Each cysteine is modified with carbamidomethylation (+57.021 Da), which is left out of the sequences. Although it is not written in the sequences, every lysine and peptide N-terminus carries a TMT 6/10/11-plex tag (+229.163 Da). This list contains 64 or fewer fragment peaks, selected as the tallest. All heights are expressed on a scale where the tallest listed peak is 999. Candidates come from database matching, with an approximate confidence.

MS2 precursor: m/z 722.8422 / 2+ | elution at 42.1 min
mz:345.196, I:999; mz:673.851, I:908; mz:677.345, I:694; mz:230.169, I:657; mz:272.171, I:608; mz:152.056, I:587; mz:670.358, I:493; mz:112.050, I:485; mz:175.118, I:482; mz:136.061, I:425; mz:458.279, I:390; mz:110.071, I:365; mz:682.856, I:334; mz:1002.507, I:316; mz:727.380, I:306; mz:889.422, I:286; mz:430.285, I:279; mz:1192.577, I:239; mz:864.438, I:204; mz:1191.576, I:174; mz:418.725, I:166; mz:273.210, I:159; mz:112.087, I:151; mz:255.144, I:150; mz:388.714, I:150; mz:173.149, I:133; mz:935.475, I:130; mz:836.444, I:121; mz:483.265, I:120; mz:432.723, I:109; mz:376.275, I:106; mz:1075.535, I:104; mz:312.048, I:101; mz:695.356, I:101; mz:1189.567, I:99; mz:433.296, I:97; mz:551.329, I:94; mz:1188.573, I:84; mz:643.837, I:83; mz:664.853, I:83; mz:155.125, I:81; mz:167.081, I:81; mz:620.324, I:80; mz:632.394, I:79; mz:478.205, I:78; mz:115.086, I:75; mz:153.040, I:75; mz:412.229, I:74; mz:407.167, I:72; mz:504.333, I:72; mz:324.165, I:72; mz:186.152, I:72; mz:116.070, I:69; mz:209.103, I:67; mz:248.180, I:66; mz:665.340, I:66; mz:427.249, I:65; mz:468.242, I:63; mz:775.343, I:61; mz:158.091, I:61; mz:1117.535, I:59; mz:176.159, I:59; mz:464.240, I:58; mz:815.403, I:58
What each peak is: 175.118 is y1 +R, 272.171 is y2 +P, 345.196 is b1 +D, 458.279 is b2 +L, 670.358 is b4 +PD, 727.380 is b5 +G, 864.438 is b6 +H, 432.723 is b6^2+, 935.475 is b7 +A, 468.242 is b7^2+, 158.091 is y1-NH3, 255.144 is y2-NH3, 412.229 is y4-H3PO4, 483.265 is y5-H3PO4, 620.324 is y6-H3PO4, 677.345 is y7-H3PO4, 889.422 is y9-H3PO4, 1002.507 is y10-H3PO4, 1075.535 is b9-H3PO4, 430.285 is a2, 836.444 is a6, 673.851 is parent-H3PO4^2+, 209.103 is internal HA, 407.167 is internal PDGH, 478.205 is internal PDGHA, 110.071 is immonium H, 112.087 is immonium R-NH3, 230.169 is cleaved tag
Call: DLPDGHAAS(+79.97)PR
Probability correct: 99%
Modified residues: phosphorylation on S9 | Calculated monoisotopic mass: 1443.6710 Da | Precursor mass error: -0.8 ppm | Taxon: Homo sapiens | Stretches of unproven order: P3-D4, A8-S9

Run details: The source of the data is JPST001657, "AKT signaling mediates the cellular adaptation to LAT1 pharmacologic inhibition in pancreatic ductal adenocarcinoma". Origin (species): Homo sapiens. Protease for the digest: trypsin. Measurements were performed with Q Exactive as the instrument.